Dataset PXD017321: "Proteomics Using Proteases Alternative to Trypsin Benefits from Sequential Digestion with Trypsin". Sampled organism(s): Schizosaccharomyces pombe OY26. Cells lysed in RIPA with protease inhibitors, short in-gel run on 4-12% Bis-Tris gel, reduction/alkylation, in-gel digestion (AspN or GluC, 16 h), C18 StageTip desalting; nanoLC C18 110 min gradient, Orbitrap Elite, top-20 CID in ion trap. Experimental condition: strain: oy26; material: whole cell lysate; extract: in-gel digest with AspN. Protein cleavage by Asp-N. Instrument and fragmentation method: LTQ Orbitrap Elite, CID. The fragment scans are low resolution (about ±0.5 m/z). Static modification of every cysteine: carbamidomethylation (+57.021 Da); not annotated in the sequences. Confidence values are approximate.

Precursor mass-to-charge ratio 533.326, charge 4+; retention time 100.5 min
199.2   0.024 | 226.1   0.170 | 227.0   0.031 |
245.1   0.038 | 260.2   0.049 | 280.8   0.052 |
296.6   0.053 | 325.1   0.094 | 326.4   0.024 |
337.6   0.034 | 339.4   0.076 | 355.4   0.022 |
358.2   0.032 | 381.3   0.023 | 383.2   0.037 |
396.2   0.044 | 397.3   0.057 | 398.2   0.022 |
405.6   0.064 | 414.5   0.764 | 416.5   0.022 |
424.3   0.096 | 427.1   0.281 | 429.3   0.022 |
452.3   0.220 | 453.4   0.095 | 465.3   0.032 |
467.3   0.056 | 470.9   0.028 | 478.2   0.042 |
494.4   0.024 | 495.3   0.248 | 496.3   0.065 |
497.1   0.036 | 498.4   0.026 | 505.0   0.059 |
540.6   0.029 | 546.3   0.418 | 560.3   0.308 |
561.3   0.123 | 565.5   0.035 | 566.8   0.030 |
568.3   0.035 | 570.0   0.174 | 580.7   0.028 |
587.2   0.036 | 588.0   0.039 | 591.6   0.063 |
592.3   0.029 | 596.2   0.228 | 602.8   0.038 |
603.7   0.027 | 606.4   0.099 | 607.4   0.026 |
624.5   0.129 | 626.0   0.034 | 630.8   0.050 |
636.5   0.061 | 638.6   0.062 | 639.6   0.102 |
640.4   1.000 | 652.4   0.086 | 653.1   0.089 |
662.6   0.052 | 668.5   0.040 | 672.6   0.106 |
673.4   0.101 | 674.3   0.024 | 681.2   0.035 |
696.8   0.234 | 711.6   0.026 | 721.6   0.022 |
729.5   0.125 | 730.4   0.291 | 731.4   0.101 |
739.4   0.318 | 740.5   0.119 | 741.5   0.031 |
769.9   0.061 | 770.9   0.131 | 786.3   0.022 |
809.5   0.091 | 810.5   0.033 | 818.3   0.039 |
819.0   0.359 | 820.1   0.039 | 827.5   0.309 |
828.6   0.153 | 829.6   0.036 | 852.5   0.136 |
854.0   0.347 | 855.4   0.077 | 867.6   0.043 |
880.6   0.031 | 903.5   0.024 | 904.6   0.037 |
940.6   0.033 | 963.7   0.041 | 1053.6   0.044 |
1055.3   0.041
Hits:
1) PQVVAPFLPKLLPGLYHIK, 99%
PTMs: none | Elemental formula: C106H168N24O22 | Share of listed intensity explained: 64% | Bond coverage: 15 of 18 | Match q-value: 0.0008 | Organism: Schizosaccharomyces pombe | Observed mass: 2129.275 Da | Specificity: one end was not made by the enzyme | Residues whose order the peaks leave open: P1-Q2, P9-K10, I18-K19
Marked peaks:
260.2 y2
397.3 y3
560.3 y4
673.4 y5
730.4 y6
827.5 y7
414.5 y7(2+)
940.6 y8
1053.6 y9
640.4 y11(2+)
696.8 y12(2+)
546.3 y14(3+)
854.0 y15(2+)
570.0 y15(3+)
226.1 b2
325.1 b3
424.3 b4
495.3 b5
592.3 b6
739.4 b7
852.5 b8
596.2 b11(2+)
652.4 b12(2+)
729.5 b14(2+)
867.6 b16(2+)
624.5 b17(3+)
809.5 y7-H2O
496.3 b5 M+1
561.3 y4 M+1
674.3 y5 M+1
731.4 y6 M+1
740.5 b7 M+1
828.6 y7 M+1